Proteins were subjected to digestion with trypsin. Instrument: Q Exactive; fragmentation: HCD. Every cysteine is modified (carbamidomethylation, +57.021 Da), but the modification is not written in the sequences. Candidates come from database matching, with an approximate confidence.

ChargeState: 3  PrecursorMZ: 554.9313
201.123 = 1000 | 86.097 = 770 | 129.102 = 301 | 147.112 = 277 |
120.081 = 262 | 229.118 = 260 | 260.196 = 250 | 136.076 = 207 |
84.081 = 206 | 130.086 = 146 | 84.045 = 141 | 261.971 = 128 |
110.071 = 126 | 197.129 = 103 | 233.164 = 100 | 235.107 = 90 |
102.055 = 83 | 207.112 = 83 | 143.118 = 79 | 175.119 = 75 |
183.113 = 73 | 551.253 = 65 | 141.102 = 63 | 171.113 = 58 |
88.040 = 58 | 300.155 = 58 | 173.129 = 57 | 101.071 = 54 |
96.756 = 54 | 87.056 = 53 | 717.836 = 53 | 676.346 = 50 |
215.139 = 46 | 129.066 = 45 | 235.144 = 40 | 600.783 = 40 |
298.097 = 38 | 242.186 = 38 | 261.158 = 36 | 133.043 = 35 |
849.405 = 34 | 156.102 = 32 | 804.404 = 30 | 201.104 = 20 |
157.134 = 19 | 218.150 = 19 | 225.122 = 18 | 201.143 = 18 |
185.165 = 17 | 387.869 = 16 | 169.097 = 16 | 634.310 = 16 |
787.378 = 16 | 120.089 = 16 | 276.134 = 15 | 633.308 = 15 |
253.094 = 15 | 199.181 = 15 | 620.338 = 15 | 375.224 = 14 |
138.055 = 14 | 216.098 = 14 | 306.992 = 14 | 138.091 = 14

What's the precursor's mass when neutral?
The expression (m/z − 1.00728) × 3 evaluates to 1661.772 Da.

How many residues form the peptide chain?
The peptide is 14 residues long.

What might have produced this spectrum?
1. DLAYVCHQSVDDIK, probability 99%

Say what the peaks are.
147.112 [y1]; 260.196 [y2]; 375.224 [y3]; 676.346 [y6]; 804.404 [y7]; 551.253 [y9++]; 600.783 [y10++]; 717.836 [y12++]; 229.118 [b2]; 300.155 [b3]; 129.102 [y1-H2O]; 130.086 [y1-NH3]; 242.186 [y2-H2O]; 787.378 [y7-NH3]; 88.040 [a1]; 201.123 [a2]; 207.112 [internal AY-CO]; 216.098 [internal QS]; 235.107 [internal AY]; 298.097 [internal CH]; 84.045 [Imm-Q-NH3]; 84.081 [Imm-K-NH3]; 86.097 [Imm-L/I]; 101.071 [Imm-Q]; 110.071 [Imm-H]; 133.043 [Imm-C(cam)]; 136.076 [Imm-Y]

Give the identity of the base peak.
Ion a2 is the peak at m/z 201.123: the first 2 residues (DL), charge 1+, minus CO.